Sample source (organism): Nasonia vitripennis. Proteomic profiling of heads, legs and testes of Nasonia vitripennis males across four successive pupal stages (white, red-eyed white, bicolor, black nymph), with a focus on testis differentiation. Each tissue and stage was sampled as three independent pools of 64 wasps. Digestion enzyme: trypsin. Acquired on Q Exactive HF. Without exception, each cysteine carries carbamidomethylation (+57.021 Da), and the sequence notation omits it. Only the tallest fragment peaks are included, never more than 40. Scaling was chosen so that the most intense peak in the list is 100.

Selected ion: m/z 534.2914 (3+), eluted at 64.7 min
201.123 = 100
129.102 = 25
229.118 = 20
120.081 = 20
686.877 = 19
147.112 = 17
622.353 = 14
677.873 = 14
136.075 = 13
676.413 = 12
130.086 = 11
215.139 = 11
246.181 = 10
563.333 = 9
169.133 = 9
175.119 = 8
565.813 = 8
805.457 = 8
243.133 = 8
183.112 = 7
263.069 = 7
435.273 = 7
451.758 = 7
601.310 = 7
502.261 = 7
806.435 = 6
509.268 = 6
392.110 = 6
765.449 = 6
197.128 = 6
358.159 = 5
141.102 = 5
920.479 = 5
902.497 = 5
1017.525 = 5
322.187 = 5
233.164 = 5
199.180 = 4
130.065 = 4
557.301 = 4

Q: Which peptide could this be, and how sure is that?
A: DLELLDHYDKIVK [0.99]

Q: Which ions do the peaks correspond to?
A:
129.10 → y1-H2O
130.09 → y1-NH3
136.08 → imm. Y
147.11 → y1
201.12 → a2
215.14 → internal LE-CO
229.12 → b2
243.13 → internal LE
246.18 → y2
358.16 → b3
451.76 → y7^2
509.27 → y8^2
557.30 → y9-NH3^2
565.81 → y9^2
622.35 → y10^2
677.87 → y11-H2O^2
686.88 → y11^2
765.45 → y6
1017.53 → y8
Probable second peptide in the scan: M[+15.9949]DELQLFR [z=2] - y1 175.12, b2 263.07, y2 322.19, b3 392.11, y3 435.27, y5 676.41, y6 805.46, y7 920.48